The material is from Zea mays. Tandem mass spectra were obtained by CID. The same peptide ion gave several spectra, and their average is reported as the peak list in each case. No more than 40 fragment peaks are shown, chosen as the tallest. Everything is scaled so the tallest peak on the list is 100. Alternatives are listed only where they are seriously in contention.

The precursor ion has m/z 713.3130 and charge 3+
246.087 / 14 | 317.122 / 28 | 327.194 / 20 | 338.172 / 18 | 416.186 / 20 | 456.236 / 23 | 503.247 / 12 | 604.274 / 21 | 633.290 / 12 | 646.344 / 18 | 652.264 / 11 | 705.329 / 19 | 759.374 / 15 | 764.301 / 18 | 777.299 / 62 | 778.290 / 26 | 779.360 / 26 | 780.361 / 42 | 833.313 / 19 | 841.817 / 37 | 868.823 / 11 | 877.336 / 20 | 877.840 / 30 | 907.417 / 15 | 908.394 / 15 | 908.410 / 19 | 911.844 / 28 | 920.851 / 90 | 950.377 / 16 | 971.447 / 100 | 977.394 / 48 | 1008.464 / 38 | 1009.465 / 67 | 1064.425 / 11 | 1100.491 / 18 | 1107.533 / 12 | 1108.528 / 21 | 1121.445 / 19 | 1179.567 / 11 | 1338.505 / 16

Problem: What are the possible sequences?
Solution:
* ALISAESESEGNWC[Carbamidomethyl]HEYR [very strong]

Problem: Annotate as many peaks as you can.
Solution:
ion	m/z
y15²⁺	920.851
y12²⁺	777.299
y16²⁺	977.394
y13²⁺	841.817
y14²⁺+i	877.840
y15-H2O²⁺	911.844
y4	604.274
y14²⁺	877.336
y13-NH3²⁺	833.313
y8	1121.445
y2	338.172
y5	764.301
y6	950.377
y14-NH3²⁺	868.823
y7	1064.425